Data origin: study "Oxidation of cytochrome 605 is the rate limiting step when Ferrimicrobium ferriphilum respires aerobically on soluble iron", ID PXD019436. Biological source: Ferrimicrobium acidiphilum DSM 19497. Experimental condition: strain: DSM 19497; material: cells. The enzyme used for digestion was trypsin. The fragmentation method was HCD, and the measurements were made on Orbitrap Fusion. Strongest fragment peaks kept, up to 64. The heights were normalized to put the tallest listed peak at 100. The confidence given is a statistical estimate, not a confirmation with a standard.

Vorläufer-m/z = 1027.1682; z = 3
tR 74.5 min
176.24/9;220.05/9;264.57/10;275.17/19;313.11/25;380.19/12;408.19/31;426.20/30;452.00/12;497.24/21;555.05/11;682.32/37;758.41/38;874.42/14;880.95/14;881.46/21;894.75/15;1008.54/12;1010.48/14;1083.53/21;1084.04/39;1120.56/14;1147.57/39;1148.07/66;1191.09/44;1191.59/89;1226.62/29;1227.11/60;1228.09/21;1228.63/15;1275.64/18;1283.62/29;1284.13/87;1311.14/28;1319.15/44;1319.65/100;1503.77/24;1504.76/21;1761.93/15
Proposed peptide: ANGSIANASGALYEWAGGYAFHLPTVADAGK
Certainty: highly likely, 90%
Could also be: none
Mods: none
Mass error: -0.3 ppm
Share of listed intensity explained: 71%
Bonds covered: 12 of 30
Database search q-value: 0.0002
From protein: Uncharacterized protein (FEAC_09450, A0A0D8FVC6)
Position in protein: 639-669
Organism: Ferrimicrobium acidiphilum
Measured neutral mass: 3078.483 Da
Residues the ladder does not order: N2-I5, G10-A11, L12-E14, W15-A16, G17-F21, H22-L23, P24-D28, A29-K31
Peak annotations: 275.17 = y3; 313.11 = b4-NH3; 426.20 = b5-NH3; 497.24 = b6-NH3; 682.32 = b8-NH3; 758.41 = y8; 880.95 = y17++; 1008.54 = y10; 1010.48 = b12-NH3; 1083.53 = y20++; 1084.04 = y20++ iso1; 1147.57 = y22++; 1148.07 = y22++ iso1; 1191.09 = y23++; 1191.59 = y23++ iso1; 1226.62 = y24++; 1227.11 = y24++ iso1; 1283.62 = y25++; 1319.15 = y26++; 1319.65 = b14; 1503.77 = y15; 1504.76 = y30++